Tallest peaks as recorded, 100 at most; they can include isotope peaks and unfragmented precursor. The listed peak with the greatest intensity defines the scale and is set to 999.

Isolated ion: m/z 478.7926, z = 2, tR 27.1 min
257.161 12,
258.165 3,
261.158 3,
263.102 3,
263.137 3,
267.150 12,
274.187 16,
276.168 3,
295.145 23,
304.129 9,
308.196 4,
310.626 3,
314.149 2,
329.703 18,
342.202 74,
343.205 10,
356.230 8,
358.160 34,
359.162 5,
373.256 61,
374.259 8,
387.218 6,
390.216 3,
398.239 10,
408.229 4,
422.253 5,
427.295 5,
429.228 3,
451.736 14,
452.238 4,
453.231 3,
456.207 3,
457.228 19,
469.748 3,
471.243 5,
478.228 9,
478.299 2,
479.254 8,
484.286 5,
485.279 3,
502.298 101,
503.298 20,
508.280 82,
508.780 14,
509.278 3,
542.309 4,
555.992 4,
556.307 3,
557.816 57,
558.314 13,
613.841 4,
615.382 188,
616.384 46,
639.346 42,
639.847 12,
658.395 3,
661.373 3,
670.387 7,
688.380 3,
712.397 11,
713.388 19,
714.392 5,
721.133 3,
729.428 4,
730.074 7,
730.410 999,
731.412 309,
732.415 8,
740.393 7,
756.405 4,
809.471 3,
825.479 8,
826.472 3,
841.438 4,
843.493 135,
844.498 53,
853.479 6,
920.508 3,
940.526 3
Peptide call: LIDLEVVR
How sure: 99%
Next best: nothing close
Modifications: none
Theoretical neutral mass: 955.5702 Da
Error: +0.4 ppm
Matched intensity: 83%
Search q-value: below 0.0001
Precursor neutral mass: 955.571 Da
Ions assigned:
- 730.410: y6
- 731.412: y6 isotope
- 615.382: y5
- 843.493: y7
- 502.298: y4
- 342.202: b3
- 373.256: y3
- 844.498: y7 isotope
- 616.384: y5 isotope
- 358.160: int. DLE
- 503.298: y4 isotope
- 713.388: y6-NH3
- 457.228: int. DLEV
- 274.187: y2
- 257.161: y2-NH3
- 712.397: y6-H2O
- 343.205: b3 isotope
- 825.479: y7-H2O
- 374.259: y3 isotope
- 732.415: y6 2nd isotope
- 356.230: y3-NH3
- 359.162: int. DLE isotope
- 484.286: y4-H2O
- 471.243: int. IDLE
- 714.392: y6-NH3 isotope
- 422.253: y7²⁺
- 308.196: y5²⁺
- 258.165: y2-NH3 isotope
- 826.472: y7-NH3

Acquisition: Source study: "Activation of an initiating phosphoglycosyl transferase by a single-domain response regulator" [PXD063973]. The specimen is from Myxococcus xanthus DK 1622. Proteolysis: trypsin. Peptides were fragmented with HCD and the spectra were recorded on Orbitrap Exploris 480.